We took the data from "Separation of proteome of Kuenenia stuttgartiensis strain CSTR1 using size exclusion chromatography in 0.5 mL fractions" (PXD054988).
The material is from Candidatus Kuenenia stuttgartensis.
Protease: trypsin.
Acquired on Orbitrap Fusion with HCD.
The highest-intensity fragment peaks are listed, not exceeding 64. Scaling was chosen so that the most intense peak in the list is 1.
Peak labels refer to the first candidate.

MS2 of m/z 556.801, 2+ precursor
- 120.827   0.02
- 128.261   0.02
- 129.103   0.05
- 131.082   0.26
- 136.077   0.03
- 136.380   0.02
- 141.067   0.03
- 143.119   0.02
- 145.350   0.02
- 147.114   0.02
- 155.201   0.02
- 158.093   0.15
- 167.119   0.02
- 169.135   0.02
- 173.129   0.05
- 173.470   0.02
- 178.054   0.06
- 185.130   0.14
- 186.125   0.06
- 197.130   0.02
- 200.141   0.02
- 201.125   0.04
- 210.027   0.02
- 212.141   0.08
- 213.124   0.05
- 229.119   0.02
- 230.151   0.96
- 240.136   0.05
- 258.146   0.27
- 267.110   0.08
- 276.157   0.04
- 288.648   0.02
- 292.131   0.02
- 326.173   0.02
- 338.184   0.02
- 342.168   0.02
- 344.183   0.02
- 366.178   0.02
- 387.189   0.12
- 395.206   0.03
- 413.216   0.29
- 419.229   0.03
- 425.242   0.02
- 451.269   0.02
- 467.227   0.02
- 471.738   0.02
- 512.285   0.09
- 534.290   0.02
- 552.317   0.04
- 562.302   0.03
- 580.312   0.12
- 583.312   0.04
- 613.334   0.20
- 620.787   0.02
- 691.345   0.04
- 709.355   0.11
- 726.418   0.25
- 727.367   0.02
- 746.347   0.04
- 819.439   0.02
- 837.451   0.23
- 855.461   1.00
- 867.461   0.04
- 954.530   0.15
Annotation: 147.114 (y1), 276.157 (y2), 413.216 (y3), 512.285 (y4), 613.334 (y5), 726.418 (y6), 855.461 (y7), 954.530 (y8), 258.146 (b2), 387.189 (b3), 837.451 (b7), 419.229 (b7²⁺), 129.103 (y1-H2O), 395.206 (y3-H2O), 240.136 (b2-H2O), 583.312 (b5-H2O), 819.439 (b7-H2O), 131.082 (a1), 230.151 (a2), 173.129 (int(TV-CO)), 201.125 (int(TV)), 229.119 (int(VE)), 267.110 (int(HE)), 326.173 (int(ELT-H2O)), 338.184 (int(TVH)), 344.183 (int(ELT)), 366.178 (int(VHE)), 451.269 (int(LTVH)), 467.227 (int(TVHE))
Hits:
1) [Carbamidomethyl]-TVELTVHEK, 85%
2) anything else, 15%
Modified residues: carbamidomethylation on the N-terminus
Formula: C48H81N13O17
Theoretical neutral mass: 1111.5873 Da
Backbone bonds with an ion: 8 of 8
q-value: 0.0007
Residues the ladder does not order: none